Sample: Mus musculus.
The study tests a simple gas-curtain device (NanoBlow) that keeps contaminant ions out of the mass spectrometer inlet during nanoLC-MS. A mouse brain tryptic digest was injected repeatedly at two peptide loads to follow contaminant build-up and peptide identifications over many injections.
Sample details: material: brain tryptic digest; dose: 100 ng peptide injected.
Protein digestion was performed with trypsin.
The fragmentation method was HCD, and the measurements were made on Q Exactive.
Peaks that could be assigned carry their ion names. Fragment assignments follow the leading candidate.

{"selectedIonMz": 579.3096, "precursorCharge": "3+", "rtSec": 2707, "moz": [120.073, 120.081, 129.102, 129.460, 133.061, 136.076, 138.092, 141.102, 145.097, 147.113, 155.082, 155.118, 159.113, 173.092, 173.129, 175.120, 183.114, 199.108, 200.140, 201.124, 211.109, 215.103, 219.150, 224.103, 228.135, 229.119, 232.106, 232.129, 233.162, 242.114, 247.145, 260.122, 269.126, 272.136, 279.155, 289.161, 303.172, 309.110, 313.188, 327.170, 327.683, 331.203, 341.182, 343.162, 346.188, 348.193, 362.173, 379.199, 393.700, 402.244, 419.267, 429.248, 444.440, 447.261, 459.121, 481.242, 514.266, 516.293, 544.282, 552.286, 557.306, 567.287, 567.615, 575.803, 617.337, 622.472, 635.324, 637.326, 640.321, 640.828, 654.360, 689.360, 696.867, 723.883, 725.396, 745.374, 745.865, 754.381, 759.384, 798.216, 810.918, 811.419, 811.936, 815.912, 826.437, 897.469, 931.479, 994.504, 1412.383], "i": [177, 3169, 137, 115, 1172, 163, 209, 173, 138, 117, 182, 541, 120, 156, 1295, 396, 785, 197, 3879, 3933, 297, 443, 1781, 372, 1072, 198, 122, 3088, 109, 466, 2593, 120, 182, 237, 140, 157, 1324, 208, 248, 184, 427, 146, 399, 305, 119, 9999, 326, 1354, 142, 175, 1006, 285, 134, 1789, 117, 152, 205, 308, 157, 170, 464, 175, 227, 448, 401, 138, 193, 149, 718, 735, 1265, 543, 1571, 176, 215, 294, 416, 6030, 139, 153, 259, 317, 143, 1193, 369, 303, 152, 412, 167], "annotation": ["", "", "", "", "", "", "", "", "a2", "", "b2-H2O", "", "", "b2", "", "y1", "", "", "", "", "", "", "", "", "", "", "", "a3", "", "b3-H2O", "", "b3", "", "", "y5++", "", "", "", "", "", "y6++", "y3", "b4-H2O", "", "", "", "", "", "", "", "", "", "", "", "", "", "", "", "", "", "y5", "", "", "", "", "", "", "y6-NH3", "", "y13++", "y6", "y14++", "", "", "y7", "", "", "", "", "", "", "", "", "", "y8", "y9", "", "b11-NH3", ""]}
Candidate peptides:
* ATSVPGPTQATAPPEVGR	99%
Modifications: none | Intensity explained: 15% | Protein's organism: Mus musculus